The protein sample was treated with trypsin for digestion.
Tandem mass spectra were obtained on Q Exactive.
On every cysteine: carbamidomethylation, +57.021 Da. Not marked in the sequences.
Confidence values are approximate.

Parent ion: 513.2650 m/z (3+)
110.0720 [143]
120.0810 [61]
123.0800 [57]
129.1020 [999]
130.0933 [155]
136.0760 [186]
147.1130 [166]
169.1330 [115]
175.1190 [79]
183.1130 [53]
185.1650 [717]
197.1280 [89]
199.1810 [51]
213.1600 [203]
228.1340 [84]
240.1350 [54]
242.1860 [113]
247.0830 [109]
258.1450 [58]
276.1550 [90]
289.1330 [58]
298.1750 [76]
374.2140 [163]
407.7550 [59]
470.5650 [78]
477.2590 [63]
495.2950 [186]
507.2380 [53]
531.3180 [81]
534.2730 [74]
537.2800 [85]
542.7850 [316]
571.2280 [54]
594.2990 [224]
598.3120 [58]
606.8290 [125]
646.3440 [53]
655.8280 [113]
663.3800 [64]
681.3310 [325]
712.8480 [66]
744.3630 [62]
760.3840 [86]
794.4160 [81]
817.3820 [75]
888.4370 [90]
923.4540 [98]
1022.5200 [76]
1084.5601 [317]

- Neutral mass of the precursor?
  Evaluating 3 × (m/z − 1.00728) gives 1536.773 Da.

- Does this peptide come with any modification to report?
  Nope.

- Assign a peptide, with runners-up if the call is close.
  LNCKVELSGYAQR (99%)

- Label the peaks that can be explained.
  136.0760 -> imm. Y | 175.1190 -> y1 | 228.1340 -> b2 | 240.1350 -> internal LSG-H2O | 258.1450 -> internal LSG | 374.2140 -> y3 | 537.2800 -> y4 | 594.2990 -> y5 | 655.8280 -> y11^2+ | 681.3310 -> y6 | 712.8480 -> y12^2+ | 744.3630 -> b6 | 794.4160 -> y7 | 923.4540 -> y8 | 1022.5200 -> y9

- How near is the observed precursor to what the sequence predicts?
  Compared with the calculated m/z (513.2646), the error amounts to +0.8 ppm.

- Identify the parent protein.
  Vitellogenin-B2 (P19011), residues 54 to 66 (other genes whose proteins hold it: 1).